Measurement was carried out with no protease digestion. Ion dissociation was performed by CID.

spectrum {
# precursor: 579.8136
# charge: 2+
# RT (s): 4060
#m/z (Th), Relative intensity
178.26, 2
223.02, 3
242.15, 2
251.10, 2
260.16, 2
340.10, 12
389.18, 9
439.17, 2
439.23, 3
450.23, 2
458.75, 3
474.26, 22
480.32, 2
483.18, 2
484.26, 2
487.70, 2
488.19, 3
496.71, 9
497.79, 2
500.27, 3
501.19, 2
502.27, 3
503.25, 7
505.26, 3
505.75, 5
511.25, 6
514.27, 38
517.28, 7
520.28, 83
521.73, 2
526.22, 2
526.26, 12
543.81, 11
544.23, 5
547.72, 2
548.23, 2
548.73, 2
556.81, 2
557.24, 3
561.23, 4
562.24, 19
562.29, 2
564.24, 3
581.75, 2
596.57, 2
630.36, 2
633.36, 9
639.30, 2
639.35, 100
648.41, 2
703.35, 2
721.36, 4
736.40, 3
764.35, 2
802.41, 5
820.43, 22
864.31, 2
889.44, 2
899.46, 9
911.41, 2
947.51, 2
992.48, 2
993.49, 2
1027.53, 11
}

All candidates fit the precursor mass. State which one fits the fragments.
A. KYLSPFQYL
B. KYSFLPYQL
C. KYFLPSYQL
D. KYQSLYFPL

Which one? B, KYSFLPYQL. Matched b and y ions per candidate: 3 for A, 10 for B, 7 for C and 2 for D.

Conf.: near certain
Peaks accounted for:
242.15: y2-H2O
251.10: int. YS
260.16: y2
389.18: int. PYQ
450.23: b7++
502.27: y4-H2O
503.25: y4-NH3
505.26: b8-H2O++
505.75: b8-NH3++
511.25: int. YSFL
514.27: b8++
520.28: y4
526.26: b4
633.36: y5
639.35: b5
736.40: b6
899.46: b7
1027.53: b8